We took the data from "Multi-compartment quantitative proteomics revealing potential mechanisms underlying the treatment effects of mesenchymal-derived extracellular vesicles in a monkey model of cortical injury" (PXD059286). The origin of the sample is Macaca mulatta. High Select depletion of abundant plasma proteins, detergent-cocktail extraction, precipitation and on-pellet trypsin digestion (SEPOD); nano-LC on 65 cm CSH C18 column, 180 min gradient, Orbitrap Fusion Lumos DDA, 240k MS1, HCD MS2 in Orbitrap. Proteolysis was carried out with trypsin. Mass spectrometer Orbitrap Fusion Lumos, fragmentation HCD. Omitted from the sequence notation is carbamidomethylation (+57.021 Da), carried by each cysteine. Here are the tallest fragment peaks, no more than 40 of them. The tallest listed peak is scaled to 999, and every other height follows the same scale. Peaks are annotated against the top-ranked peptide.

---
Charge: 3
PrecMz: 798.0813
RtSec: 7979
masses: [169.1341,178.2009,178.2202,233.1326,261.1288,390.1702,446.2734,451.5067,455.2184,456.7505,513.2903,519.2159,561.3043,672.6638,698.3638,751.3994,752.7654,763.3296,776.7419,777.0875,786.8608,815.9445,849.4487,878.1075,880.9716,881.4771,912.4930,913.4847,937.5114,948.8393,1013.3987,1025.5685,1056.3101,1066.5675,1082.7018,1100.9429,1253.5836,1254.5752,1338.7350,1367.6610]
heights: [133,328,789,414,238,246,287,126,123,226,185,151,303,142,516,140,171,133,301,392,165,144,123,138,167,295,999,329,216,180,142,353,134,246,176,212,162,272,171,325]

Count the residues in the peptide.
A total of 20 residues.

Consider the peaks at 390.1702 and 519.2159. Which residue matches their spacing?
The observed gap, 129.0457, agrees with the residue mass of glutamate (E), 129.0426.

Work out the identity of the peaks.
{"446.2734": "y4", "561.3043": "y5", "698.3638": "y6", "912.4930": "y8", "456.7505": "y8^2", "1025.5685": "y9", "513.2903": "y9^2", "1338.7350": "y12", "751.3994": "y13^2", "880.9716": "y15^2", "937.5114": "y16^2", "1066.5675": "y18^2", "261.1288": "b2", "390.1702": "b3", "519.2159": "b4", "763.3296": "b6", "1254.5752": "b10", "1367.6610": "b11", "233.1326": "a2", "881.4771": "y15^2+i"}

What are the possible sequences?
M(ox)LEEIMKYEALILTHDASIR (confidence 99%)

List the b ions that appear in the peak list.
b2, b3, b4, b6, b10 and b11.

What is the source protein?
Fibrinogen gamma chain (EGK_16177, F6UYY8), residues 115 to 134 (shared; other genes: 1).